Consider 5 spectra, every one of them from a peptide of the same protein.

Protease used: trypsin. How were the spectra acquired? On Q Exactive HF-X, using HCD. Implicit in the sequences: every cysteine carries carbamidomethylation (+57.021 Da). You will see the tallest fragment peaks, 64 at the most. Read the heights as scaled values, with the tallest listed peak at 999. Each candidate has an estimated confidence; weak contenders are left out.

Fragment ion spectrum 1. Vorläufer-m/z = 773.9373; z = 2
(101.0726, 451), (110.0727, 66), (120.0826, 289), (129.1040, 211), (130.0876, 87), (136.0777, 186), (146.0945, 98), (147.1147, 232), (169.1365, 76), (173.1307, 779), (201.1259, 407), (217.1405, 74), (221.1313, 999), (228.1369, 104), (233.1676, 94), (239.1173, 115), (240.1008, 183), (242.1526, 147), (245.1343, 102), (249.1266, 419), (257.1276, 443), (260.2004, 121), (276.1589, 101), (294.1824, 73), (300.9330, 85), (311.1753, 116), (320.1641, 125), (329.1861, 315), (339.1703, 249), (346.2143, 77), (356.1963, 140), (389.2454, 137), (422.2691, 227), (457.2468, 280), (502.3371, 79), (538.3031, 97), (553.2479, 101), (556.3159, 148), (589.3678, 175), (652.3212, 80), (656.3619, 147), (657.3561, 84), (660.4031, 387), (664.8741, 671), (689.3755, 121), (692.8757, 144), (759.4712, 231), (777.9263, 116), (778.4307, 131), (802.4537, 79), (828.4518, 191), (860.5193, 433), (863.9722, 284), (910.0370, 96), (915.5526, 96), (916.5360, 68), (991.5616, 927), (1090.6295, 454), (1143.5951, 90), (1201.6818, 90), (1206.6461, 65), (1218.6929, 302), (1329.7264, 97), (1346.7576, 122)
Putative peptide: TVQQVMTVASLLEK, 99%
What each peak is:
(101.0726, 451) immonium Q, (110.0727, 66) ?, (120.0826, 289) ?, (129.1040, 211) y1-18, (130.0876, 87) y1-17, (136.0777, 186) ?, (146.0945, 98) ?, (147.1147, 232) y1, (169.1365, 76) ?, (173.1307, 779) a2, (201.1259, 407) b2, (217.1405, 74) ?, (221.1313, 999) ?, (228.1369, 104) int. VQ, (233.1676, 94) ?, (239.1173, 115) ?, (240.1008, 183) ?, (242.1526, 147) ?, (245.1343, 102) ?, (249.1266, 419) ?, (257.1276, 443) int. QQ, (260.2004, 121) ?, (276.1589, 101) y2, (294.1824, 73) ?, (300.9330, 85) ?, (311.1753, 116) b3-18, (320.1641, 125) ?, (329.1861, 315) b3, (339.1703, 249) ?, (346.2143, 77) ?, (356.1963, 140) int. VQQ, (389.2454, 137) y3, (422.2691, 227) ?, (457.2468, 280) b4, (502.3371, 79) ?, (538.3031, 97) b5-18, (553.2479, 101) ?, (556.3159, 148) b5, (589.3678, 175) y5, (652.3212, 80) ?, (656.3619, 147) ?, (657.3561, 84) ?, (660.4031, 387) y6, (664.8741, 671) y12-18(2+), (689.3755, 121) ?, (692.8757, 144) ?, (759.4712, 231) y7, (777.9263, 116) ?, (778.4307, 131) ?, (802.4537, 79) ?, (828.4518, 191) ?, (860.5193, 433) y8, (863.9722, 284) ?, (910.0370, 96) ?, (915.5526, 96) ?, (916.5360, 68) ?, (991.5616, 927) y9, (1090.6295, 454) y10, (1143.5951, 90) ?, (1201.6818, 90) ?, (1206.6461, 65) ?, (1218.6929, 302) y11, (1329.7264, 97) y12-17, (1346.7576, 122) y12

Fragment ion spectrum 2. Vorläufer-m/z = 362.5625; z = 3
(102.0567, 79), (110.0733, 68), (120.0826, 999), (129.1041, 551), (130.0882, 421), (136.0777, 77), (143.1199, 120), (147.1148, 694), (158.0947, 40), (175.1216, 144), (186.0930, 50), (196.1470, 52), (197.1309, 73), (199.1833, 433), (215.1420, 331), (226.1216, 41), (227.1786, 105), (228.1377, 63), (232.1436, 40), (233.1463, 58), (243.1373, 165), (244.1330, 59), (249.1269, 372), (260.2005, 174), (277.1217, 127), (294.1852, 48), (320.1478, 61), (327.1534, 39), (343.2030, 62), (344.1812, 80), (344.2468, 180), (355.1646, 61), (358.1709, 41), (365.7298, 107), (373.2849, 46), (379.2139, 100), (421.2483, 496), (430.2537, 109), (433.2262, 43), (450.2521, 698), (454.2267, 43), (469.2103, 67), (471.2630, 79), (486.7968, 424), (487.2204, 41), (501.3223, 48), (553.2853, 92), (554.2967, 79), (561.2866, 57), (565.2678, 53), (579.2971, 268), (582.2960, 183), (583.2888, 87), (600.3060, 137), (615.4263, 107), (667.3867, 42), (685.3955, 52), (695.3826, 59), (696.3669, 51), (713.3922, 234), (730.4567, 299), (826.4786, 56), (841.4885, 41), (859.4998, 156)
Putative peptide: ILEDKNIIK, 99%
What each peak is:
(102.0567, 79) immonium E, (110.0733, 68) ?, (120.0826, 999) ?, (129.1041, 551) y1-18, (130.0882, 421) y1-17, (136.0777, 77) ?, (143.1199, 120) ?, (147.1148, 694) y1, (158.0947, 40) ?, (175.1216, 144) ?, (186.0930, 50) ?, (196.1470, 52) ?, (197.1309, 73) ?, (199.1833, 433) a2, (215.1420, 331) ?, (226.1216, 41) ?, (227.1786, 105) b2, (228.1377, 63) ?, (232.1436, 40) ?, (233.1463, 58) ?, (243.1373, 165) ?, (244.1330, 59) ?, (249.1269, 372) ?, (260.2005, 174) y2, (277.1217, 127) ?, (294.1852, 48) ?, (320.1478, 61) ?, (327.1534, 39) ?, (343.2030, 62) ?, (344.1812, 80) ?, (344.2468, 180) ?, (355.1646, 61) ?, (358.1709, 41) ?, (365.7298, 107) y6(2+), (373.2849, 46) y3, (379.2139, 100) ?, (421.2483, 496) y7-18(2+), (430.2537, 109) y7(2+), (433.2262, 43) ?, (450.2521, 698) ?, (454.2267, 43) ?, (469.2103, 67) ?, (471.2630, 79) int. DKNI, (486.7968, 424) y8(2+), (487.2204, 41) int. EDKN, (501.3223, 48) ?, (553.2853, 92) ?, (554.2967, 79) ?, (561.2866, 57) ?, (565.2678, 53) ?, (579.2971, 268) ?, (582.2960, 183) ?, (583.2888, 87) ?, (600.3060, 137) ?, (615.4263, 107) y5, (667.3867, 42) ?, (685.3955, 52) a6, (695.3826, 59) b6-18, (696.3669, 51) b6-17, (713.3922, 234) b6, (730.4567, 299) y6, (826.4786, 56) b7, (841.4885, 41) y7-18, (859.4998, 156) y7

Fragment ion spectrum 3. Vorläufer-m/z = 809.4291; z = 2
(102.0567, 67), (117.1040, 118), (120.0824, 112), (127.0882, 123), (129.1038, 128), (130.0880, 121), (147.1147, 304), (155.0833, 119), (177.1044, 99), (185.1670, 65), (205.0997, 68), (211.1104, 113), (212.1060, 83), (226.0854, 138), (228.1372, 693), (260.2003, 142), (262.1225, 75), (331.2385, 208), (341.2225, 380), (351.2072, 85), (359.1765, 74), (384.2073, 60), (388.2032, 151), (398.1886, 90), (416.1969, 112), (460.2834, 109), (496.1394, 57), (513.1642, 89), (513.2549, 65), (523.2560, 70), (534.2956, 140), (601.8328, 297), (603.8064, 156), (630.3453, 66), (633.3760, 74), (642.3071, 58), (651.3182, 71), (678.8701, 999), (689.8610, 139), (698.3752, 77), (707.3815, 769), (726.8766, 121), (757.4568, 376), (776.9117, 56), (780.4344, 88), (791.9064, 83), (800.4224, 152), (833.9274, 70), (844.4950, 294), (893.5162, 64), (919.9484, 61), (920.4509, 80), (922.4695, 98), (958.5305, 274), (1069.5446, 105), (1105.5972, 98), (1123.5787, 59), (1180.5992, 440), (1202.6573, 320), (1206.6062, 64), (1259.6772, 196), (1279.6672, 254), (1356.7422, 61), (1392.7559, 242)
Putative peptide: GFGPGPFNSPSLEAIK, 99%
What each peak is:
(102.0567, 67) immonium E, (117.1040, 118) ?, (120.0824, 112) immonium F, (127.0882, 123) int. GP-28, (129.1038, 128) y1-18, (130.0880, 121) y1-17, (147.1147, 304) y1, (155.0833, 119) int. GP, (177.1044, 99) a2, (185.1670, 65) ?, (205.0997, 68) b2, (211.1104, 113) ?, (212.1060, 83) int. GPG, (226.0854, 138) ?, (228.1372, 693) ?, (260.2003, 142) y2, (262.1225, 75) b3, (331.2385, 208) y3, (341.2225, 380) ?, (351.2072, 85) ?, (359.1765, 74) b4, (384.2073, 60) ?, (388.2032, 151) a5, (398.1886, 90) b5-18, (416.1969, 112) b5, (460.2834, 109) y4, (496.1394, 57) ?, (513.1642, 89) ?, (513.2549, 65) b6, (523.2560, 70) ?, (534.2956, 140) ?, (601.8328, 297) y11(2+), (603.8064, 156) ?, (630.3453, 66) y12(2+), (633.3760, 74) ?, (642.3071, 58) b7-18, (651.3182, 71) ?, (678.8701, 999) y13(2+), (689.8610, 139) ?, (698.3752, 77) y14-18(2+), (707.3815, 769) y14(2+), (726.8766, 121) ?, (757.4568, 376) y7, (776.9117, 56) ?, (780.4344, 88) ?, (791.9064, 83) ?, (800.4224, 152) precursor-18(2+), (833.9274, 70) ?, (844.4950, 294) y8, (893.5162, 64) ?, (919.9484, 61) ?, (920.4509, 80) ?, (922.4695, 98) ?, (958.5305, 274) y9, (1069.5446, 105) ?, (1105.5972, 98) y10, (1123.5787, 59) ?, (1180.5992, 440) ?, (1202.6573, 320) y11, (1206.6062, 64) ?, (1259.6772, 196) y12, (1279.6672, 254) ?, (1356.7422, 61) y13, (1392.7559, 242) ?

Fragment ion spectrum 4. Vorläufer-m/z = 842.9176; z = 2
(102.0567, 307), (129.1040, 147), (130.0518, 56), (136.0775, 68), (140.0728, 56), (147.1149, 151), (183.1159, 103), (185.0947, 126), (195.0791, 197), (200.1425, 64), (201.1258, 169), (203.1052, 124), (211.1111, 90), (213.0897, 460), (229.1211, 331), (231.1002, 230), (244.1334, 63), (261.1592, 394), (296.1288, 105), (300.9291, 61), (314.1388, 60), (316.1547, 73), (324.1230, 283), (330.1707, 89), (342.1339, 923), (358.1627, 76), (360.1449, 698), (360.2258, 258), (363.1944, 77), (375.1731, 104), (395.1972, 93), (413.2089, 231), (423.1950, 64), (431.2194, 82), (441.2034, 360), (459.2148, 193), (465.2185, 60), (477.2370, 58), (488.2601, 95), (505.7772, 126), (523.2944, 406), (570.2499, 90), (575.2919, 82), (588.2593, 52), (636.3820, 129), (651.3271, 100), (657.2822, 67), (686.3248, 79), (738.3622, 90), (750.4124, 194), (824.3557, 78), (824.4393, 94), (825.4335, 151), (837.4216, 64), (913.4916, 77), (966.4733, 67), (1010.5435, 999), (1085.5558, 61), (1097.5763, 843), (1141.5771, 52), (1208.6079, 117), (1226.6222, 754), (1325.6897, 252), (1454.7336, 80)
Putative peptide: ETEVESPYNLYVNK, 99%
What each peak is:
(102.0567, 307) a1, (129.1040, 147) y1-18, (130.0518, 56) ?, (136.0775, 68) immonium Y, (140.0728, 56) ?, (147.1149, 151) y1, (183.1159, 103) ?, (185.0947, 126) int. SP, (195.0791, 197) ?, (200.1425, 64) ?, (201.1258, 169) int. EV-28, (203.1052, 124) a2, (211.1111, 90) int. EV-18, (213.0897, 460) b2-18, (229.1211, 331) int. EV, (231.1002, 230) b2, (244.1334, 63) y2-17, (261.1592, 394) y2, (296.1288, 105) int. ESP-18, (300.9291, 61) ?, (314.1388, 60) int. ESP, (316.1547, 73) int. VES, (324.1230, 283) ?, (330.1707, 89) int. TEV, (342.1339, 923) b3-18, (358.1627, 76) int. EVE, (360.1449, 698) b3, (360.2258, 258) y3, (363.1944, 77) ?, (375.1731, 104) int. PYN, (395.1972, 93) ?, (413.2089, 231) int. VESP, (423.1950, 64) ?, (431.2194, 82) a4, (441.2034, 360) b4-18, (459.2148, 193) b4, (465.2185, 60) ?, (477.2370, 58) ?, (488.2601, 95) int. PYNL, (505.7772, 126) y8(2+), (523.2944, 406) y4, (570.2499, 90) b5-18, (575.2919, 82) ?, (588.2593, 52) b5, (636.3820, 129) y5, (651.3271, 100) int. PYNLY, (657.2822, 67) b6-18, (686.3248, 79) ?, (738.3622, 90) ?, (750.4124, 194) ?, (824.3557, 78) ?, (824.4393, 94) ?, (825.4335, 151) ?, (837.4216, 64) ?, (913.4916, 77) y7, (966.4733, 67) ?, (1010.5435, 999) y8, (1085.5558, 61) ?, (1097.5763, 843) y9, (1141.5771, 52) ?, (1208.6079, 117) y10-18, (1226.6222, 754) y10, (1325.6897, 252) y11, (1454.7336, 80) y12

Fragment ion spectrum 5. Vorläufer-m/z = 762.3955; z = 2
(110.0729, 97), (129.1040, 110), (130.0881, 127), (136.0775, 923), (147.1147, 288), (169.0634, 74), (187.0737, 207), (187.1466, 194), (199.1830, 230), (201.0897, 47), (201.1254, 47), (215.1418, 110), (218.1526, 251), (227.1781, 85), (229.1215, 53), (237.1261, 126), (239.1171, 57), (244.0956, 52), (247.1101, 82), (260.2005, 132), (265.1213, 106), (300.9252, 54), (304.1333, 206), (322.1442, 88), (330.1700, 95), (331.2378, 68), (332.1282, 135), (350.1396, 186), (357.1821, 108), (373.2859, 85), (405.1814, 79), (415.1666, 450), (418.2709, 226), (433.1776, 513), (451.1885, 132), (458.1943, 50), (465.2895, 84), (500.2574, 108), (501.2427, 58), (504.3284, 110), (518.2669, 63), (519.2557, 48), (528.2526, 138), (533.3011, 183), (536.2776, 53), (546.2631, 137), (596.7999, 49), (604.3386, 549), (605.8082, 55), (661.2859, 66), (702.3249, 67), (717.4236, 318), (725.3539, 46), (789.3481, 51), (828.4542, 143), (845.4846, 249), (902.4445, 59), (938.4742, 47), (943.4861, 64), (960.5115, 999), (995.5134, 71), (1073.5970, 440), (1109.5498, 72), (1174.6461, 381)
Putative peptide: EGYTLDQIADSIAK, 99%
What each peak is:
(110.0729, 97) ?, (129.1040, 110) y1-18, (130.0881, 127) y1-17, (136.0775, 923) immonium Y, (147.1147, 288) y1, (169.0634, 74) b2-18, (187.0737, 207) b2, (187.1466, 194) int. TL-28, (199.1830, 230) ?, (201.0897, 47) ?, (201.1254, 47) y2-17, (215.1418, 110) int. TL, (218.1526, 251) y2, (227.1781, 85) ?, (229.1215, 53) int. LD, (237.1261, 126) int. YT-28, (239.1171, 57) ?, (244.0956, 52) int. DQ, (247.1101, 82) int. YT-18, (260.2005, 132) ?, (265.1213, 106) int. YT, (300.9252, 54) ?, (304.1333, 206) ?, (322.1442, 88) a3, (330.1700, 95) int. TLD, (331.2378, 68) y3, (332.1282, 135) b3-18, (350.1396, 186) b3, (357.1821, 108) int. LDQ, (373.2859, 85) ?, (405.1814, 79) ?, (415.1666, 450) ?, (418.2709, 226) y4, (433.1776, 513) b4-18, (451.1885, 132) b4, (458.1943, 50) ?, (465.2895, 84) ?, (500.2574, 108) ?, (501.2427, 58) ?, (504.3284, 110) ?, (518.2669, 63) ?, (519.2557, 48) ?, (528.2526, 138) ?, (533.3011, 183) y5, (536.2776, 53) ?, (546.2631, 137) b5-18, (596.7999, 49) ?, (604.3386, 549) y6, (605.8082, 55) ?, (661.2859, 66) b6-18, (702.3249, 67) ?, (717.4236, 318) y7, (725.3539, 46) ?, (789.3481, 51) b7-18, (828.4542, 143) y8-17, (845.4846, 249) y8, (902.4445, 59) b8-18, (938.4742, 47) ?, (943.4861, 64) y9-17, (960.5115, 999) y9, (995.5134, 71) ?, (1073.5970, 440) y10, (1109.5498, 72) ?, (1174.6461, 381) y11

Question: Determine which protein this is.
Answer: Endolytic murein transglycosylase (mltG, A0AAW9K061, Carnobacterium maltaromaticum).

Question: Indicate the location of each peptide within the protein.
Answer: ILEDKNIIK (90-98), EGYTLDQIADSIAK (151-164), TVQQVMTVASLLEK (252-265), ETEVESPYNLYVNK (311-324), GFGPGPFNSPSLEAIK (325-340).

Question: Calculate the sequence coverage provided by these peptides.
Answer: Sequence coverage is 17% (67 of 385 residues).